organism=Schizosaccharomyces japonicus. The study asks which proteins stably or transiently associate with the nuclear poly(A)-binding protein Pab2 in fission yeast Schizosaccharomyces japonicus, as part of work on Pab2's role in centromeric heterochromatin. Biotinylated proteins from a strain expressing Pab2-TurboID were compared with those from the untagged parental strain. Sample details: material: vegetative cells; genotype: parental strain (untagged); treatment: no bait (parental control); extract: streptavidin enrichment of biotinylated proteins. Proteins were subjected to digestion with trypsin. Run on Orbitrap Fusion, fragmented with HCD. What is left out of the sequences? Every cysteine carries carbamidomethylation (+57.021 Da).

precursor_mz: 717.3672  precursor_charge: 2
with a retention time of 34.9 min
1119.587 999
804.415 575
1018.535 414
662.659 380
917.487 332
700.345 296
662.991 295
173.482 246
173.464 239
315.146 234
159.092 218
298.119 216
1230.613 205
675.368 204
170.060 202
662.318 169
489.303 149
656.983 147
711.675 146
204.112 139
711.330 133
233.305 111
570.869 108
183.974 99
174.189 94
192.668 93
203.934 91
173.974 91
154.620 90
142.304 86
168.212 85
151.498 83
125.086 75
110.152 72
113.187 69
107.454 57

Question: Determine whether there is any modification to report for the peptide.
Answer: The answer is no.

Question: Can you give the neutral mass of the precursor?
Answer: 1432.720 Da, where the mass equals 2 times (m/z − 1.00728).

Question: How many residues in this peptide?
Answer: 12 residues.

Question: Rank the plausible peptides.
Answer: WQTTIEADQTIK [very high]

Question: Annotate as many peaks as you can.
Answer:
- imm. W, 159.092
- b2-NH3+, 298.119
- b2+, 315.146
- y4+, 489.303
- y6+, 675.368
- y7+, 804.415
- y8+, 917.487
- y9+, 1018.535
- y10+, 1119.587
- y11-NH3+, 1230.613

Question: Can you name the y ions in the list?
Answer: y4, y6, y7, y8, y9 and y10.

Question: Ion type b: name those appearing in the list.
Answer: b2.

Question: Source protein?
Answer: Small ribosomal subunit protein eS1 (rps1, B6JWF7), residues 117 to 128.

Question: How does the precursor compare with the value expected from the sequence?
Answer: m/z (calc) = 717.3672; error = 0.0 ppm.